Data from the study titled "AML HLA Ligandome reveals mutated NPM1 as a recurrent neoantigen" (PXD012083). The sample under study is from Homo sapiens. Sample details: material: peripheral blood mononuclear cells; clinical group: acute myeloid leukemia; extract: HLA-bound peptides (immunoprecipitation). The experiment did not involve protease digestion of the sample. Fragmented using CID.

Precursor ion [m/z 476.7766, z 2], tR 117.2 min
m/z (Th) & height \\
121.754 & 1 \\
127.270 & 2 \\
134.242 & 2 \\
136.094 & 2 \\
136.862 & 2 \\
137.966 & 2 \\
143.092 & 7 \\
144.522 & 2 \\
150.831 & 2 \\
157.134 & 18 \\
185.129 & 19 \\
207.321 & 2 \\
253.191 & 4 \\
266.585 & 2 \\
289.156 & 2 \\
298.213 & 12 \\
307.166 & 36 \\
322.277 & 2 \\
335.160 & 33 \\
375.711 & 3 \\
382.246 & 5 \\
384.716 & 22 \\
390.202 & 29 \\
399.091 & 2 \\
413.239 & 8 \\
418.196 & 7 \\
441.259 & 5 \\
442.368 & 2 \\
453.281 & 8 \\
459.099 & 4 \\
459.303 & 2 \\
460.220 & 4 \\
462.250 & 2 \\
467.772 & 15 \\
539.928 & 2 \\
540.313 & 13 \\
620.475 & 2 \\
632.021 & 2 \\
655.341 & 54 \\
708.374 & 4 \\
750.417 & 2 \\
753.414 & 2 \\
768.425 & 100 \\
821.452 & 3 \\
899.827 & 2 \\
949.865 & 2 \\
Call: ALLDSAHLL (99%)
Mods: none | Chemical formula: C43H73N11O13 | Error: -0.3 ppm | Bonds covered: 8 of 8 | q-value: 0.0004 | Protein match: AP-3 complex subunit delta-1 (AP3D1, O14617) | Position in protein: 461-469 | Residues the ladder does not order: none
Identified fragments: 382.246 [y3] | 453.281 [y4] | 540.313 [y5] | 655.341 [y6] | 768.425 [y7] | 384.716 [y7++] | 441.259 [y8++] | 185.129 [b2] | 298.213 [b3] | 413.239 [b4] | 708.374 [b7] | 821.452 [b8] | 750.417 [y7-H2O] | 375.711 [y7-H2O++] | 157.134 [a2] | 467.772 [prec-H2O++]